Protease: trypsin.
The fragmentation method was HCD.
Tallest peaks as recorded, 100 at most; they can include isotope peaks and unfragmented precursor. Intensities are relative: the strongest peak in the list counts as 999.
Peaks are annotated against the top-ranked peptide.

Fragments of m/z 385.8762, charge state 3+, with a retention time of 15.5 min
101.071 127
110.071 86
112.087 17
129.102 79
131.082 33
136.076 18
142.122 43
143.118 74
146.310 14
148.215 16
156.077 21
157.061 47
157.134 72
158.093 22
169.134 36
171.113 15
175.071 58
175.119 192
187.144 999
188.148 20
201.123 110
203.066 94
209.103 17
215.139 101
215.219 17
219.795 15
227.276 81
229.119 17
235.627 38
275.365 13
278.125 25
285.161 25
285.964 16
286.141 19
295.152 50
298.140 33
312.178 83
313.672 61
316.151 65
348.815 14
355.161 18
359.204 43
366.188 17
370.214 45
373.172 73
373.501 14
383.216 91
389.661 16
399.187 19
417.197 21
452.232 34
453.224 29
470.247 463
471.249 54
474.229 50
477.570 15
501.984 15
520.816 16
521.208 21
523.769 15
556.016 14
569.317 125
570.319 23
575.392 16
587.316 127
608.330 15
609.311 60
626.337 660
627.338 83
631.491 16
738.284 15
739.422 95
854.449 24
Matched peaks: 110.07 H immonium | 112.09 R-NH3 immonium | 143.12 int IG-CO | 158.09 y1-NH3 | 171.11 int IG | 175.07 int SD-CO | 175.12 y1 | 187.14 a2 | 188.15 a2 isotope | 201.12 int LS | 203.07 int SD | 209.10 int AH | 215.14 b2 | 229.12 int DI | 235.63 y4 2+ | 285.16 y5 2+ | 286.14 int DIG | 295.15 y2-NH3 | 298.14 int LSD-H2O | 312.18 y2 | 313.67 y6 2+ | 316.15 int LSD | 366.19 y3-NH3 | 370.21 y7 2+ | 373.17 int SDIG | 383.22 y3 | 399.19 b4-H2O | 417.20 b4 | 453.22 y4-NH3 | 470.25 y4 | 471.25 y4 isotope | 569.32 y5 | 570.32 y5 isotope | 608.33 y6-H2O | 609.31 y6-NH3 | 626.34 y6 | 627.34 y6 isotope | 739.42 y7 | 854.45 y8
Peptide call: TLSDIGVSAHR - confident, 99%
Modified residues: none
Molecular formula: C48H82N16O17
Calculated mass: 1154.6044 Da
Precursor mass error: +2.1 ppm
Intensity explained: 78%
Cleavages seen: 9 of 10
Neutral mass: 1154.607 Da
Stretches of unproven order: T1-L2